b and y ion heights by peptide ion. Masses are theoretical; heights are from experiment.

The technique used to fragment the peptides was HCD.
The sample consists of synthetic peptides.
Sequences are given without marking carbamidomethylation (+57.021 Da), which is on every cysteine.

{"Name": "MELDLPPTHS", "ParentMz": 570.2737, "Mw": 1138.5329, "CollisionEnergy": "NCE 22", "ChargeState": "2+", "msms": [[106.050, 2, "y_1+"], [261.090, 50, "b_2+"], [374.174, 12, "b_3+"], [440.232, 6, "y_8++"], [441.209, 5, "y_4+"], [489.201, 27, "b_4+"], [504.753, 3, "y_9++"], [517.752, 3, "b_9++"], [538.262, 100, "y_5+"], [602.285, 30, "b_5+"], [651.346, 17, "y_6+"], [699.338, 2, "b_6+"], [766.373, 29, "y_7+"], [879.457, 53, "y_8+"], [1008.500, 8, "y_9+"]]}

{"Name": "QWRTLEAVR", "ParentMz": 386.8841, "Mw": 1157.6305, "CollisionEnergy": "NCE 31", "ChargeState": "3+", "msms": [[173.116, 2, "y_3++"], [175.119, 65, "y_1+"], [274.187, 27, "y_2+"], [345.224, 100, "y_3+"], [422.754, 25, "y_7++"], [474.267, 97, "y_4+"], [515.793, 39, "y_8++"], [572.294, 5, "b_4+"], [587.351, 14, "y_5+"], [688.399, 9, "y_6+"]]}

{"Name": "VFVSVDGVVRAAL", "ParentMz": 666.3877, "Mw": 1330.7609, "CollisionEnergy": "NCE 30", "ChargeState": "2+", "msms": [[132.102, 12, "y_1+"], [203.139, 4, "y_2+"], [247.144, 100, "b_2+"], [314.711, 2, "y_6++"], [346.213, 15, "b_3+"], [430.277, 12, "y_4+"], [433.245, 9, "b_4+"], [529.346, 12, "y_5+"], [529.803, 2, "b_10++"], [543.319, 2, "y_11++"], [628.414, 3, "y_6+"], [685.436, 39, "y_7+"], [800.462, 69, "y_8+"], [899.531, 25, "y_9+"], [986.563, 69, "y_10+"], [1058.599, 2, "b_10+"], [1085.631, 40, "y_11+"], [1232.700, 3, "y_12+"]]}

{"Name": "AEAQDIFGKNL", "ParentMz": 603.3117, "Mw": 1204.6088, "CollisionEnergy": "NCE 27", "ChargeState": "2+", "msms": [[132.102, 10, "y_1+"], [201.087, 100, "b_2+"], [246.145, 23, "y_2+"], [272.124, 27, "b_3+"], [374.240, 13, "y_3+"], [400.183, 10, "b_4+"], [431.261, 53, "y_4+"], [467.753, 5, "y_8++"], [503.272, 11, "y_9++"], [515.210, 24, "b_5+"], [537.764, 9, "b_10++"], [567.793, 2, "y_10++"], [578.330, 79, "y_5+"], [628.294, 22, "b_6+"], [691.414, 25, "y_6+"], [775.362, 13, "b_7+"], [806.441, 55, "y_7+"], [832.384, 5, "b_8+"], [934.499, 20, "y_8+"], [960.479, 12, "b_9+"], [1005.536, 53, "y_9+"], [1074.521, 11, "b_10+"], [1134.579, 2, "y_10+"]]}

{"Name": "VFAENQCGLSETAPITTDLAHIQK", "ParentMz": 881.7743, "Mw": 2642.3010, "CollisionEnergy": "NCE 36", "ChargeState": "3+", "msms": [[147.113, 6, "y_1+"], [247.144, 52, "b_2+"], [275.171, 11, "y_2+"], [318.181, 21, "b_3+"], [388.255, 12, "y_3+"], [447.224, 5, "b_4+"], [525.314, 45, "y_4+"], [561.267, 5, "b_5+"], [596.352, 24, "y_5+"], [618.851, 18, "y_11++"], [689.325, 10, "b_6+"], [709.436, 29, "y_6+"], [824.462, 19, "y_7+"], [906.377, 10, "b_8+"], [925.510, 21, "y_8+"], [1019.461, 6, "b_9+"], [1026.558, 64, "y_9+"], [1139.642, 19, "y_10+"], [1236.695, 100, "y_11+"], [1307.732, 14, "y_12+"], [1408.779, 10, "y_13+"]]}

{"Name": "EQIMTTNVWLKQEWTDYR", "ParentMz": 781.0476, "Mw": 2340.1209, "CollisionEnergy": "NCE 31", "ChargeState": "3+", "msms": [[175.119, 15, "y_1+"], [258.108, 58, "b_2+"], [338.182, 100, "y_2+"], [371.193, 12, "b_3+"], [453.209, 8, "y_3+"], [502.233, 3, "b_4+"], [554.257, 12, "y_4+"], [563.270, 7, "y_8++"], [712.852, 13, "y_10++"], [740.336, 28, "y_5+"], [762.386, 9, "y_11++"], [819.407, 11, "y_12++"], [869.379, 25, "y_6+"], [869.931, 20, "y_13++"], [920.455, 45, "y_14++"], [985.975, 41, "y_15++"], [997.437, 37, "y_7+"], [1042.517, 28, "y_16++"], [1106.546, 3, "y_17++"], [1125.532, 37, "y_8+"], [1238.616, 27, "y_9+"], [1424.696, 29, "y_10+"], [1523.764, 4, "y_11+"], [1637.807, 4, "y_12+"]]}

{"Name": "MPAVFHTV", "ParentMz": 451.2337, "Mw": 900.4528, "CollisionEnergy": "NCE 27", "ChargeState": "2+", "msms": [[110.071, 2, "imm. H"], [118.086, 2, "y_1+"], [219.134, 9, "y_2+"], [229.101, 7, "b_2+"], [300.138, 9, "b_3+"], [342.170, 4, "b_6++"], [356.193, 11, "y_3+"], [385.713, 100, "y_7++"], [392.694, 6, "b_7++"], [399.206, 2, "b_4+"], [503.261, 12, "y_4+"], [546.274, 1, "b_5+"], [602.330, 12, "y_5+"], [673.367, 31, "y_6+"], [683.333, 4, "b_6+"], [770.420, 55, "y_7+"]]}

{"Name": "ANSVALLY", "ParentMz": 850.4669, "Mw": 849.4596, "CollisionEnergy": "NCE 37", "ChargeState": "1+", "msms": [[182.081, 15, "y_1+"], [186.087, 93, "b_2+"], [273.119, 100, "b_3+"], [295.165, 26, "y_2+"], [372.188, 61, "b_4+"], [443.225, 19, "b_5+"], [556.309, 7, "b_6+"]]}

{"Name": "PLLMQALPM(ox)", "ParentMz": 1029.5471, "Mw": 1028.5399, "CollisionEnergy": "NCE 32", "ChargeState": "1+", "msms": [[166.053, 4, "y_1+"], [211.144, 32, "b_2+"], [263.106, 50, "y_2+"], [324.228, 61, "b_3+"], [376.190, 6, "y_3+"], [455.269, 21, "b_4+"], [583.327, 28, "b_5+"], [654.364, 100, "b_6+"], [767.448, 29, "b_7+"]]}

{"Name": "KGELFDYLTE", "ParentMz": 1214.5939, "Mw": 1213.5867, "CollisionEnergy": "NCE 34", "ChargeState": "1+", "msms": [[186.124, 7, "b_2+"], [249.108, 8, "y_2+"], [315.166, 27, "b_3+"], [362.192, 2, "y_3+"], [428.250, 45, "b_4+"], [525.255, 5, "y_4+"], [575.319, 69, "b_5+"], [690.346, 100, "b_6+"], [853.409, 60, "b_7+"], [966.493, 55, "b_8+"], [1067.541, 16, "b_9+"]]}

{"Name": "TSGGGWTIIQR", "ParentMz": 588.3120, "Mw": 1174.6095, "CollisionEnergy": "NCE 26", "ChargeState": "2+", "msms": [[175.119, 13, "y_1+"], [189.087, 40, "b_2+"], [246.108, 3, "b_3+"], [303.130, 7, "b_4+"], [303.178, 23, "y_2+"], [360.151, 7, "b_5+"], [408.740, 3, "y_6++"], [416.262, 42, "y_3+"], [465.761, 2, "y_8++"], [494.272, 13, "y_9++"], [529.346, 31, "y_4+"], [537.788, 18, "y_10++"], [546.231, 13, "b_6+"], [630.393, 92, "y_5+"], [647.278, 5, "b_7+"], [760.362, 5, "b_8+"], [816.473, 30, "y_6+"], [873.494, 30, "y_7+"], [930.516, 27, "y_8+"], [987.537, 100, "y_9+"], [1001.505, 2, "b_10+"], [1074.569, 9, "y_10+"]]}

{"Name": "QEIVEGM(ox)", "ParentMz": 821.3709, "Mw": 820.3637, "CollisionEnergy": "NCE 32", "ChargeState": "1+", "msms": [[166.053, 25, "y_1+"], [223.075, 52, "y_2+"], [258.108, 82, "b_2+"], [352.117, 19, "y_3+"], [371.193, 100, "b_3+"], [451.186, 18, "y_4+"], [470.261, 19, "b_4+"]]}

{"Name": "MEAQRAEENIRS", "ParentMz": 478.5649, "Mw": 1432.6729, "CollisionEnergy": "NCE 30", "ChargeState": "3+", "msms": [[106.050, 1, "y_1+"], [261.090, 10, "b_2+"], [262.151, 1, "y_2+"], [487.754, 3, "y_8++"], [489.278, 3, "y_4+"], [551.784, 9, "y_9++"], [587.302, 100, "y_10++"], [618.321, 3, "y_5+"], [651.823, 92, "y_11++"], [747.363, 1, "y_6+"], [818.400, 2, "y_7+"]]}